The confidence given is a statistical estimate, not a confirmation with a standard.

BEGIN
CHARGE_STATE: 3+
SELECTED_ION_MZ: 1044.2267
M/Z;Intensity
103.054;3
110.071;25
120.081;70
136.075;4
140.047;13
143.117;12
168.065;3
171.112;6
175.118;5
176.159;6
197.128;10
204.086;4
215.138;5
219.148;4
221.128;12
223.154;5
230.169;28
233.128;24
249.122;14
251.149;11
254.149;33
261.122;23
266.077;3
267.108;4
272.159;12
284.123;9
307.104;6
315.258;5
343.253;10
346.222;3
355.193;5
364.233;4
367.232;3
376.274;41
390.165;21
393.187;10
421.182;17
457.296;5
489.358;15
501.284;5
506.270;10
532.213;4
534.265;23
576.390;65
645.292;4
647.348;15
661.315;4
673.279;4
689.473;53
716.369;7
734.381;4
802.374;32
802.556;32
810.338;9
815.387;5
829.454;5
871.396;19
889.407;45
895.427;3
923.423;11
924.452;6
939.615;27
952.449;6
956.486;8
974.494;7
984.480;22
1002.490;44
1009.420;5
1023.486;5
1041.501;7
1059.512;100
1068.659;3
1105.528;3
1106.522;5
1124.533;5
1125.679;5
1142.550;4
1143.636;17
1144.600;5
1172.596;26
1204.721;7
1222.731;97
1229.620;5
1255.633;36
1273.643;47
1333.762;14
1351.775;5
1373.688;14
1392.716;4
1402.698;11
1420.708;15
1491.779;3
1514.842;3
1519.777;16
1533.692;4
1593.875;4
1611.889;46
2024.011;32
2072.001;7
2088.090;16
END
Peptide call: (+229.16)-INDDDSLGITFVPYEPGEHLISIK(+229.16)
Chance of being right: 0.99
Modifications: a TMT 6/10/11-plex tag on the N-terminus and a TMT 6/10/11-plex tag on K24
Formula: C137[13C]8H226N30[15N]2O44
Theoretical neutral mass: 3129.6640 Da
Precursor error: -1.8 ppm
Protein: Calponin-homology (CH) domain-containing protein (NEMVEDRAFT_v1g239614, A7RNL3)
Position in protein: 2203-2226
Taxon: Nematostella vectensis
Order taken from the database: none
Labelled peaks: 110.071 Imm-H, 120.081 Imm-F, 136.075 Imm-Y, 143.117 internal-LG-CO, 171.112 internal-LG, 197.128 internal-VP, 215.138 internal-IT, 221.128 internal-TF-CO, 223.154 internal-HL-CO, 230.169 whole tag, 233.128 internal-PY-CO, 249.122 internal-TF, 251.149 internal-HL, 254.149 internal-GIT-H2O, 261.122 internal-PY, 267.108 internal-EH, 272.159 internal-GIT, 284.123 internal-EPG, 315.258 a1, 343.253 b1, 364.233 internal-HLI, 376.274 y1, 390.165 internal-PYE, 421.182 internal-PGEH, 457.296 b2, 489.358 y2, 534.265 internal-PGEHL, 576.390 y3, 647.348 internal-PGEHLI, 673.279 internal-PYEPGE, 689.473 y4, 802.374 b5, 802.556 y5, 871.396 b6-H2O, 889.407 b6, 939.615 y6, 974.494 a7, 984.480 b7-H2O, 1002.490 b7, 1041.501 b8-H2O, 1059.512 b8, 1068.659 y7, 1125.679 y8, 1144.600 a9, 1172.596 b9, 1204.721 y9-H2O, 1222.731 y9, 1255.633 b10-H2O, 1273.643 b10, 1333.762 y10-H2O, 1351.775 y10, 1392.716 a11, 1402.698 b11-H2O, 1420.708 b11, 1491.779 a12, 1514.842 y11, 1519.777 b12, 1593.875 y12-H2O, 1611.889 y12

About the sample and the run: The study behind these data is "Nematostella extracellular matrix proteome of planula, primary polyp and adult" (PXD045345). Source species: Nematostella vectensis. Sample details: material: decellularized mesoglea (extracellular matrix). Protease for the digest: trypsin. Instrument | Q Exactive.